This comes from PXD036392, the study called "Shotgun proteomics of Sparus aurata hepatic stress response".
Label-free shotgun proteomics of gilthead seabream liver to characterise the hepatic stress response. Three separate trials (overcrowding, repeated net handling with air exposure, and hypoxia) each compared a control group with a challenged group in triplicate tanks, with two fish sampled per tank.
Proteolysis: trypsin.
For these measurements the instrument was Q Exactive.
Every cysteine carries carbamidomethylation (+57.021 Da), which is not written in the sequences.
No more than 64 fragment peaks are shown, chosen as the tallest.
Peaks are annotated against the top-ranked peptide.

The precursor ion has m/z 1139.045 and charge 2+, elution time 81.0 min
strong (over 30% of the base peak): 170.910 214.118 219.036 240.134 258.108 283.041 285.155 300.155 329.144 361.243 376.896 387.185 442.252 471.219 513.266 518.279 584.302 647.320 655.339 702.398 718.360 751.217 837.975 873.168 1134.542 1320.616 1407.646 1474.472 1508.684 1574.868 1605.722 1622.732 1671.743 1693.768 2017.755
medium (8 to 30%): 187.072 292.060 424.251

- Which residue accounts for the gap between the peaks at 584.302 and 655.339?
  For a gap of 71.037, the match is alanine (A), with residue mass 71.037.

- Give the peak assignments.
  518.28 y4 | 647.32 y5 +E | 718.36 y6 +A | 1134.54 y10 | 1320.62 y12 +GE | 1407.65 y13 +S | 1508.68 y14 +T | 1622.73 y15 +N | 1693.77 y16 +A | 214.12 b3 +AAA | 285.16 b4 +A | 471.22 b6 +AD | 584.30 b7 +L | 655.34 b8 +A | 387.19 y3-H2O | 1605.72 y15-NH3 | 187.07 internal-AD | 258.11 internal-AAD | 300.16 internal-ADL | 329.14 internal-AAAD

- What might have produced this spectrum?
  {"AAAAADLANTSGETDTVAEIEEK": "99%"}

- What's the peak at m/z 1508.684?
  m/z 1508.684 corresponds to y14, i.e. the last 14 residues (TSGETDTVAEIEEK), charge 1+.

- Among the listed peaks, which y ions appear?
  y4, y5, y6, y10, y12, y13, y14, y15 and y16.

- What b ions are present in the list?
  b3, b4, b6, b7 and b8.